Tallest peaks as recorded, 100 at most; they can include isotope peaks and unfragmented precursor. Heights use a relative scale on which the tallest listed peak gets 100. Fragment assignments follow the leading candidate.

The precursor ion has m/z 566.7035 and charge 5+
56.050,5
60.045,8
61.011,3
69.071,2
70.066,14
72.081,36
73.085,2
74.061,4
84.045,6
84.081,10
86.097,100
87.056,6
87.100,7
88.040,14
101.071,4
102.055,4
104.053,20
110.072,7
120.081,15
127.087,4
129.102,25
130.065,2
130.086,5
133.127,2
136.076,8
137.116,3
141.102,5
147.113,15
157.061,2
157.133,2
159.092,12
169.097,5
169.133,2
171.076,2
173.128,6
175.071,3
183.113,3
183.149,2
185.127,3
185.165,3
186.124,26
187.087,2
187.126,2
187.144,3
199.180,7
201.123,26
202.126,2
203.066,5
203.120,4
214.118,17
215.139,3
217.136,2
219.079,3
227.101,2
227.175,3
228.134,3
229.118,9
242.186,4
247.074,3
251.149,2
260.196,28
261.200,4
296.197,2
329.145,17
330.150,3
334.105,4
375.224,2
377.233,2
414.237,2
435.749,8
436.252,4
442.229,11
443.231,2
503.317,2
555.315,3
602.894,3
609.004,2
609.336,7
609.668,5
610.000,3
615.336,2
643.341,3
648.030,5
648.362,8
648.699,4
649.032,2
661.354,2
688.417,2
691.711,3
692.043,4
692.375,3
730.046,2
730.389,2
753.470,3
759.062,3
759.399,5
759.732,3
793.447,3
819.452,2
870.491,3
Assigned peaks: 60.045 [S immonium], 70.066 [P immonium], 72.081 [V immonium], 73.085 [V immonium 13C], 74.061 [y1^2], 84.045 [E-18 immonium], 84.081 [K-17 immonium], 86.097 [L/I immonium], 87.056 [a1], 87.100 [L/I immonium 13C], 88.040 [D immonium], 101.071 [Q immonium], 102.055 [E immonium], 104.053 [M immonium], 110.072 [H immonium], 129.102 [y1-18], 130.086 [y1-17], 147.113 [y1], 173.128 [internal LS-28], 175.071 [internal SD-28], 183.113 [internal LS-18], 186.124 [a2], 187.126 [a2 13C], 199.180 [internal LL-28], 201.123 [internal LS], 202.126 [internal LS 13C], 203.066 [internal SD], 214.118 [b2], 219.079 [internal DM-28], 227.101 [internal EP], 227.175 [internal LL], 228.134 [internal VQ], 229.118 [internal DL], 242.186 [y2-18], 247.074 [internal DM], 251.149 [internal HL], 260.196 [y2], 261.200 [y2 13C], 329.145 [b3], 330.150 [b3 13C], 334.105 [internal SDM], 375.224 [y3], 377.233 [y6^2], 414.237 [a4], 442.229 [b4], 443.231 [b4 13C], 503.317 [y4], 555.315 [b5], 602.894 [y10^2], 648.030 [y16^3], 648.362 [y16^3 13C], 648.699 [y16^3 13C2], 649.032 [y16^3 13C3], 691.711 [y17^3], 692.043 [y17^3 13C], 692.375 [y17^3 13C2], 730.046 [y18^3], 753.470 [y6], 759.062 [y19^3], 759.399 [y19^3 13C], 759.732 [y19^3 13C2], 793.447 [y13^2]
Peptide call: NVDLLSDMVQEHDEPILKHLKDIK
P(correct): 99%
Mods: none | Calculated mass: 2828.4742 Da | Precursor mass error: +2.4 ppm | Cleavages seen: 14 of 23 | From protein: Nucleosome assembly protein 1-like 1 (NAP1L1, P55209) | Position in protein: 177-200 | Measured neutral mass: 2828.481 Da | Order not shown by the fragments: N1-V2, V9-E11, H12-E14, P15-K18, H19-L20

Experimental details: Organism(s): Homo sapiens. Conditions of this sample: strain: U2OS; material: cells; extract: cytosolic fraction; method: SILAC labelling, Q Exactive. The proteins underwent trypsin digestion. MS2 fragmentation method: HCD.